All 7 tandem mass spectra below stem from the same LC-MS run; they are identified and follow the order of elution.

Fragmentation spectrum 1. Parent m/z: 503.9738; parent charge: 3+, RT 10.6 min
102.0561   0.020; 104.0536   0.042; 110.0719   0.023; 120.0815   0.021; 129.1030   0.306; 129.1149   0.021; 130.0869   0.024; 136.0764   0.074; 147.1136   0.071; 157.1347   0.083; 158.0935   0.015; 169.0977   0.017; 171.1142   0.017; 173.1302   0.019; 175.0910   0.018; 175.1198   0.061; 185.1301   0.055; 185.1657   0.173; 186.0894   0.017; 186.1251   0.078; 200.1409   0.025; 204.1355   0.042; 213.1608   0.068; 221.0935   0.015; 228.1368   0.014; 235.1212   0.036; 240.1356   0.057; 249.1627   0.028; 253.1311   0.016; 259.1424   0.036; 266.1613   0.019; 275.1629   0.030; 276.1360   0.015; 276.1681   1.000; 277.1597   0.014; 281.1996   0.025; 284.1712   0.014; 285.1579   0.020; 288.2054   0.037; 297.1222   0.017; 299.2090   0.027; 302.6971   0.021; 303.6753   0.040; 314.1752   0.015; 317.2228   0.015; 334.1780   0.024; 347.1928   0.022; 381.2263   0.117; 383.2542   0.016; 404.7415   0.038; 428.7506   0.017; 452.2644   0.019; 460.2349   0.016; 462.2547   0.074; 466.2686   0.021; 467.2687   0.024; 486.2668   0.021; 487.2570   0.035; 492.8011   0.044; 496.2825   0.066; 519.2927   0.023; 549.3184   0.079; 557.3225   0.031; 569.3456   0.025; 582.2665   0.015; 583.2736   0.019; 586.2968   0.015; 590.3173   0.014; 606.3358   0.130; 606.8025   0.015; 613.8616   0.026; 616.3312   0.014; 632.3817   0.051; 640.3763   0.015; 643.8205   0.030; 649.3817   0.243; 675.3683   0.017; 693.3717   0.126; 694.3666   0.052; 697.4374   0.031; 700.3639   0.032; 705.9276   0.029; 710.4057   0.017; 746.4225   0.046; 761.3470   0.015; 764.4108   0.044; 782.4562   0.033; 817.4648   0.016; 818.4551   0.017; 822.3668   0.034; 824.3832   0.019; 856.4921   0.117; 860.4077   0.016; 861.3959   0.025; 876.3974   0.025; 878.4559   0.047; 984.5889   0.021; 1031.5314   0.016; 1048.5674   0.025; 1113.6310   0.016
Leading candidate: VIALEKPQKGEIGK, confident
Calculated mass: 1508.8926 Da; Bond coverage: 9 of 13; Source protein: ATPase (DEACI_0203, A0A8S0XUM4); Protein positions: 241-254
Annotated peaks: y1 (147.1136) | y2 (204.1355) | y3 (317.2228) | y8 (856.4921) | y8^2 (428.7506) | y9 (984.5889) | y9^2 (492.8011) | y10 (1113.6310) | y10^2 (557.3225) | y11^2 (613.8616) | y12^2 (649.3817) | y13^2 (705.9276) | b2 (213.1608) | y1-H2O (129.1030) | y1-NH3 (130.0869) | y12-H2O^2 (640.3763) | a2 (185.1657) | imm. E (102.0561)
Likely also present: GKLYGLNASGPAPHK (3+), giving b2 (186.1251) | y2 (284.1712) | b3 (299.2090) | y3 (381.2263) | y4 (452.2644) | b5 (519.2927) | y5 (549.3184) | y6 (606.3358) | b6 (632.3817) | y7 (693.3717) | b7 (746.4225) | y8 (764.4108) | b8 (817.4648) | y9 (878.4559)

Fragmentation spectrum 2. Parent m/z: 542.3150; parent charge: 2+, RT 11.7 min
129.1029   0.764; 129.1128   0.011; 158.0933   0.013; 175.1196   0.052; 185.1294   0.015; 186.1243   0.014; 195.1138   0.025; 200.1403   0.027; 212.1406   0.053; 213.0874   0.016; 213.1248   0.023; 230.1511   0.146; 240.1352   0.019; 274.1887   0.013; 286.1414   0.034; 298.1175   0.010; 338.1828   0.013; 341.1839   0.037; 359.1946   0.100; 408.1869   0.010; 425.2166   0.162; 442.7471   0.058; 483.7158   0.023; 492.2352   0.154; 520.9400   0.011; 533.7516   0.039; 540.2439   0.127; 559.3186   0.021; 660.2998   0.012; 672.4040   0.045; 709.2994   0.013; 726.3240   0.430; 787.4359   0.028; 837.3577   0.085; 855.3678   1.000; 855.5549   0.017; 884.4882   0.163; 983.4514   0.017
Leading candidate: AKPDLGVEVR, probable
Calculated mass: 1082.6084 Da; Bond coverage: 6 of 9; Source protein: Glutamyl-tRNA(Gln) amidotransferase subunit A (gatA, A0A8S0Y3T6); Protein positions: 481-490
Annotated peaks: y1 (175.1196) | y2 (274.1887) | y5 (559.3186) | y6 (672.4040) | y7 (787.4359) | y8 (884.4882) | y8^2 (442.7471) | b2 (200.1403) | y1-NH3 (158.0933) | imm. R (129.1128)
Likely also present: TKEWDSYR (2+), giving b2 (230.1511) | y2 (338.1828) | b3 (359.1946) | y3 (425.2166) | y4 (540.2439) | b5 (660.2998) | y5 (726.3240) | y6 (855.3678)

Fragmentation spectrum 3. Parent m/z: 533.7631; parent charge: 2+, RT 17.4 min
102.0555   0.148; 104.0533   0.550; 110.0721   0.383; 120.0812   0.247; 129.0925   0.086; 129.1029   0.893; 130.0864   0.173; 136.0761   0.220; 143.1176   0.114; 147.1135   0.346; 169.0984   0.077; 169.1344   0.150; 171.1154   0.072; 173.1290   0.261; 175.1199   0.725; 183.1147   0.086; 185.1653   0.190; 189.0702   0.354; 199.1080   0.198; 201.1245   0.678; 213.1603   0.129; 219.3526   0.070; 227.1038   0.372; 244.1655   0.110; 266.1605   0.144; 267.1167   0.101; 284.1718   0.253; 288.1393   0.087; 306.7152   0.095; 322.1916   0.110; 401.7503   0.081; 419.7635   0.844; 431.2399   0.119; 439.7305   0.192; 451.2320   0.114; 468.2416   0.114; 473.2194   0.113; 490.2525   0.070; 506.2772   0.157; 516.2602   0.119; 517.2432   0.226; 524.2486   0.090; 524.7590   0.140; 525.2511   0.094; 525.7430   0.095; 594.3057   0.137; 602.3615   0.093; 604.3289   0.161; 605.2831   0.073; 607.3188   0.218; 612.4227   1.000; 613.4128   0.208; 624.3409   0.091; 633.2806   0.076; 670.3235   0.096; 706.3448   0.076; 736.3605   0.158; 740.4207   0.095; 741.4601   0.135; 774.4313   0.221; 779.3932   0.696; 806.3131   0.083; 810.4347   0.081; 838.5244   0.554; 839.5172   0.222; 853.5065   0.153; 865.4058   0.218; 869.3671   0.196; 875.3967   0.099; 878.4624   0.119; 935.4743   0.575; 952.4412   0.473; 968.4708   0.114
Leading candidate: MGVGQYFHK, confident
Calculated mass: 1065.5066 Da; Bond coverage: 7 of 8; Source protein: Dimethyl sulfoxide reductase DmsA (DEACI_1722, A0A8S0WHC7); Protein positions: 595-603
Annotated peaks: y1 (147.1135) | y2 (284.1718) | y3 (431.2399) | y4 (594.3057) | y6 (779.3932) | y7 (878.4624) | y7^2 (439.7305) | y8 (935.4743) | y8^2 (468.2416) | b2 (189.0702) | b3 (288.1393) | b5 (473.2194) | y1-H2O (129.1029) | y1-NH3 (130.0864) | y2-H2O (266.1605) | prec-H2O^2 (524.7590) | prec-NH3^2 (525.2511) | imm. M (104.0533) | imm. H (110.0721) | imm. F (120.0812) | imm. Y (136.0761)
Likely also present: ISEEGVEFR (2+), giving y1 (175.1199) | b2 (201.1245) | y3 (451.2320) | y5 (607.3188) | y6 (736.3605) | y7 (865.4058) | y8 (952.4412)

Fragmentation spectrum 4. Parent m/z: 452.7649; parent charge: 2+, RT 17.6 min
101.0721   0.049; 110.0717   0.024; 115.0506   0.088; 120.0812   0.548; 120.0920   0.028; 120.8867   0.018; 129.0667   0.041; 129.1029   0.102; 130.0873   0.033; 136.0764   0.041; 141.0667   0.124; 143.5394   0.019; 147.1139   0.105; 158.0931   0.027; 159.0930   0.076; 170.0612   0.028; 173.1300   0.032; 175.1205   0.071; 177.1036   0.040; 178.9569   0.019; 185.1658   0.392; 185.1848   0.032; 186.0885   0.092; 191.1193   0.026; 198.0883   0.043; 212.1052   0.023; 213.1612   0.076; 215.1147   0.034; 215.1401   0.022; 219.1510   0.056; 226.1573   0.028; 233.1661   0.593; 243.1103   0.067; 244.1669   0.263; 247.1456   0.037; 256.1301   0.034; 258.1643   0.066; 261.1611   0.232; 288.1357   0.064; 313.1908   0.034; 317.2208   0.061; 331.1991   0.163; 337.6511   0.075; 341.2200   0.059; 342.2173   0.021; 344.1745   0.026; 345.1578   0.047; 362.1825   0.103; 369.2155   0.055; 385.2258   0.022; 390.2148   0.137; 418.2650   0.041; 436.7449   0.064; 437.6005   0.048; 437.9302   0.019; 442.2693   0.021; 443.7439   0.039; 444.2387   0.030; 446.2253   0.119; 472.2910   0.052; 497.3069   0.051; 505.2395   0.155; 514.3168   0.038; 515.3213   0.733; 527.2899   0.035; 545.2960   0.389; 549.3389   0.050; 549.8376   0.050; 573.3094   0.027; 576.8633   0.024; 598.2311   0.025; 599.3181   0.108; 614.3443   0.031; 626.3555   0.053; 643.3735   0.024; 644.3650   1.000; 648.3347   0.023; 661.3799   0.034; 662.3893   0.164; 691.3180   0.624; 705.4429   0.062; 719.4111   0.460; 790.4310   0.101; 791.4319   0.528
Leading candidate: IFVVDSPK, confident
Calculated mass: 903.5066 Da; Bond coverage: 7 of 7; Source protein: Methyltransferase domain protein (DEACI_2052, A0A8S0XD67); Protein positions: 39-46
Annotated peaks: y1 (147.1139) | y2 (244.1669) | y3 (331.1991) | y4 (446.2253) | y5 (545.2960) | y6 (644.3650) | y7 (791.4319) | b2 (261.1611) | y1-H2O (129.1029) | y1-NH3 (130.0873) | y2-H2O (226.1573) | y3-H2O (313.1908) | y5-H2O (527.2899) | y6-H2O (626.3555) | b3-H2O (342.2173) | a2 (233.1661) | internal FV-CO (219.1510) | internal FV (247.1456) | imm. F (120.0812)
Likely also present: GGAGFPTGLK (2+), giving b2 (115.0506) | b3 (186.0885) | b4 (243.1103) | y3 (317.2208) | y4 (418.2650) | y5 (515.3213) | y6 (662.3893) | y7 (719.4111)

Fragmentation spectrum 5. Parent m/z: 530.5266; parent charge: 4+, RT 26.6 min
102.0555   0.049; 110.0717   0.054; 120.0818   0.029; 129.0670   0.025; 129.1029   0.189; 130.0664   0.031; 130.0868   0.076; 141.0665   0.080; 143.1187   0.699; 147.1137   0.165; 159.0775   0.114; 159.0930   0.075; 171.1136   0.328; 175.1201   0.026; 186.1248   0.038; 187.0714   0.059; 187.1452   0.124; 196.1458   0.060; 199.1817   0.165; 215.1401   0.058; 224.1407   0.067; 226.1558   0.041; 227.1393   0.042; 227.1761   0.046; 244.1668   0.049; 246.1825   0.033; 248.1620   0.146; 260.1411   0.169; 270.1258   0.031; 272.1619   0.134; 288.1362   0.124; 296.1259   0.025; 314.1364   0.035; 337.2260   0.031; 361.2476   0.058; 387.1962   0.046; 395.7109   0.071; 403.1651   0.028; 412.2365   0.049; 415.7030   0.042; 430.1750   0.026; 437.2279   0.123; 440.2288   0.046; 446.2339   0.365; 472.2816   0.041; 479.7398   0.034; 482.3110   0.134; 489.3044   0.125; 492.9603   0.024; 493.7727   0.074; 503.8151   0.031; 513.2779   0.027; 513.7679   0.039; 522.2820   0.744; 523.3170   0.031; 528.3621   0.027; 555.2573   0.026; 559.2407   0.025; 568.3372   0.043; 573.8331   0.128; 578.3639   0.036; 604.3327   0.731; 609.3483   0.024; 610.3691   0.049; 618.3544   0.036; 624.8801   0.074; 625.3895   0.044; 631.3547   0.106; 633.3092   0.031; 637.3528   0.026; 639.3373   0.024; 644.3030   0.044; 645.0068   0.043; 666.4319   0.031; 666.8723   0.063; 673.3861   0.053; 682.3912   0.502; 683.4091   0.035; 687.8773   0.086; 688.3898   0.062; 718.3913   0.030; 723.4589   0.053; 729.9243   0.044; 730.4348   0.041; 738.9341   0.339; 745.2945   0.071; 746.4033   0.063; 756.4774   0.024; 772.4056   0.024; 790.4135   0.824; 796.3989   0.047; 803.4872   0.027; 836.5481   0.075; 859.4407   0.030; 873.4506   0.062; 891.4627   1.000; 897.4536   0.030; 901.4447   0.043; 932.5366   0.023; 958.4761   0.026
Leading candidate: GEGKEEDLDTLEHLAHVVK, probable
Calculated mass: 2118.0593 Da; Bond coverage: 11 of 18; Source protein: NADH:ubiquinone reductase (H+-translocating) (DEACI_0615, A0A8S0WF70); Protein positions: 535-553
Annotated peaks: y1 (147.1137) | y2 (246.1825) | y4 (482.3110) | y6 (666.4319) | y7 (803.4872) | y8 (932.5366) | y9^2 (523.3170) | y10^2 (573.8331) | y11^2 (631.3547) | y17^3 (645.0068) | b2 (187.0714) | b7 (745.2945) | y1-H2O (129.1029) | y1-NH3 (130.0868) | y17-NH3^2 (958.4761) | a2 (159.0775) | imm. E (102.0555) | imm. H (110.0717)
Likely also present: GLTWDQLTK (2+), giving b2 (171.1136) | y2 (248.1620) | b3 (272.1619) | y3 (361.2476) | y4 (489.3044) | y5 (604.3327) | y6 (790.4135) | y7 (891.4627)

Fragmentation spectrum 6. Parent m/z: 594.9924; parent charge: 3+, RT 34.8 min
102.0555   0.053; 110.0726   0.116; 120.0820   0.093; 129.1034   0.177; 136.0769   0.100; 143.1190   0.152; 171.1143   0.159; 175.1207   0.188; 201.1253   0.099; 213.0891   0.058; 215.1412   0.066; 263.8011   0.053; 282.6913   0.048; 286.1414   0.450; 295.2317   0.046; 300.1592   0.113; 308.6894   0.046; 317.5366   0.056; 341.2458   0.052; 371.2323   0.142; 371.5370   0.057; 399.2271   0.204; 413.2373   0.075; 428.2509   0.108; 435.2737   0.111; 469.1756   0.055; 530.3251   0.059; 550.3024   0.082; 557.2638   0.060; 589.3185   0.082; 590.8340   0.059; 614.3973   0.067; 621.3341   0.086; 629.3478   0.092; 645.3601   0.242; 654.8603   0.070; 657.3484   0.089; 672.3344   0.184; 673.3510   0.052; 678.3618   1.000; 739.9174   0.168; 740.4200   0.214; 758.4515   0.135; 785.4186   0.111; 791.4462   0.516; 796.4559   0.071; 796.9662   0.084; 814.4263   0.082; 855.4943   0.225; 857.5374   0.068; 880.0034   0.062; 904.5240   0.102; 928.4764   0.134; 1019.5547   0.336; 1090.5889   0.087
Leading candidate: LRLMDQGNPLDLLER, confident
Calculated mass: 1781.9458 Da; Bond coverage: 7 of 14; Source protein: Selenocysteine-specific elongation factor (DEACI_0437, A0A8S0W1S3); Protein positions: 374-388
Annotated peaks: y1 (175.1207) | y4 (530.3251) | y5 (645.3601) | y6 (758.4515) | y7 (855.4943) | y7^2 (428.2509) | b5 (629.3478) | b7 (814.4263) | b8 (928.4764) | y3-H2O (399.2271) | y6-H2O (740.4200) | prec-NH3^3 (589.3185) | imm. E (102.0555)

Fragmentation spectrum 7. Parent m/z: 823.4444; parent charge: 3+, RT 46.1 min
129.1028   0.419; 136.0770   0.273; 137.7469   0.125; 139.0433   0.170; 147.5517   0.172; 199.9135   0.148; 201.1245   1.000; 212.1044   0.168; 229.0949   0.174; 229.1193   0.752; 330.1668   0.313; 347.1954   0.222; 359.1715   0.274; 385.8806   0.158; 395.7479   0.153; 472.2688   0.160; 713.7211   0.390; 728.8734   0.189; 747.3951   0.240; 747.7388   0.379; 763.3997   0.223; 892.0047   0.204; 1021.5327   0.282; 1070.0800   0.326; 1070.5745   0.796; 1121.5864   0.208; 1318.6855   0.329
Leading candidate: DITPNFLVIHAQDQLMTALAEK, probable
Calculated mass: 2467.2781 Da; Bond coverage: 6 of 21; Source protein: PTS system, Lactose/Cellobiose specific IIA subunit (DEACI_3466, A0A8S0Y4J5); Protein positions: 80-101
Annotated peaks: y3 (347.1954) | y7 (763.3997) | y12 (1318.6855) | y18^2 (1021.5327) | y19^2 (1070.0800) | y19^3 (713.7211) | y20^3 (747.3951) | b2 (229.1193) | b3 (330.1668) | y1-H2O (129.1028) | a2 (201.1245) | internal PN (212.1044) | internal PNF (359.1715) | y19^2 M+1 (1070.5745)

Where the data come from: Species of origin: Acididesulfobacillus acetoxydans. Sample details: strain: DSM 29876; material: cells; medium: anoxic basal medium with glycerol and yeast extract; time: mid-exponential phase; treatment: nitrate as electron acceptor (20 mM nitrate). Digestion protease: trypsin. Mass spectrometer Orbitrap Exploris 480, fragmentation HCD.